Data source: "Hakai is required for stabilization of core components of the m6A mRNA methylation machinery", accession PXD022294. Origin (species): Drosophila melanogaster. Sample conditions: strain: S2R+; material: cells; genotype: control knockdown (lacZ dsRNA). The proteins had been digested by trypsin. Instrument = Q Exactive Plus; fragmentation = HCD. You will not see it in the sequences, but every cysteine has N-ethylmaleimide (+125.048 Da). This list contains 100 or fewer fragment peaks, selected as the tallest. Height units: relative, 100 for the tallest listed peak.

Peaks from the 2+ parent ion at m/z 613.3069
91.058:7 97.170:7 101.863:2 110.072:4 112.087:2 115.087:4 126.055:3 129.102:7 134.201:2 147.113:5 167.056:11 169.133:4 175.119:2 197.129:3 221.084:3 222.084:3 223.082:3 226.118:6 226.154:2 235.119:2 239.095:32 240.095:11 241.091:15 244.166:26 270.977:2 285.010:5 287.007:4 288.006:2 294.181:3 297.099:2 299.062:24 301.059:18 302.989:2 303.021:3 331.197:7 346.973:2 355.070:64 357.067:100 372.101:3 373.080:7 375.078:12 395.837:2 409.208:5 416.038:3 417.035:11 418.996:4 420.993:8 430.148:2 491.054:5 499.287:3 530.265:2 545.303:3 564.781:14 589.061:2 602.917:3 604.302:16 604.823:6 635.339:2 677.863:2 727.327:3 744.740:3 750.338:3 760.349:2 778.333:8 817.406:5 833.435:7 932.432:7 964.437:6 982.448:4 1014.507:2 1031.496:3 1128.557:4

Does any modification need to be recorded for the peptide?
The answer is no.

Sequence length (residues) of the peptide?
Residue count: 13.

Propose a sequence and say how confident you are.
PPVDSSGSPASPK
Match confidence: high, 99%

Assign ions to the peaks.
147.113 = y1 | 244.166 = y2 | 331.197 = y3 | 499.287 = y5 | 817.406 = y9 | 932.432 = y10 | 1031.496 = y11 | 1128.557 = y12 | 564.781 = y12^2 | 294.181 = b3 | 409.208 = b4 | 727.327 = b8 | 982.448 = b11 | 129.102 = y1-H2O | 226.154 = y2-H2O | 964.437 = b11-H2O | 604.302 = precursor-H2O^2

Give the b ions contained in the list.
b3, b4, b8 and b11.

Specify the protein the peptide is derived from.
Tripeptidyl-peptidase 2 (TppII, Q9V6K1), residues 1172 to 1184.

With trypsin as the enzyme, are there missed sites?
None.

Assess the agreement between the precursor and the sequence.
The deviation from the calculated m/z of 613.3066 is +0.5 ppm.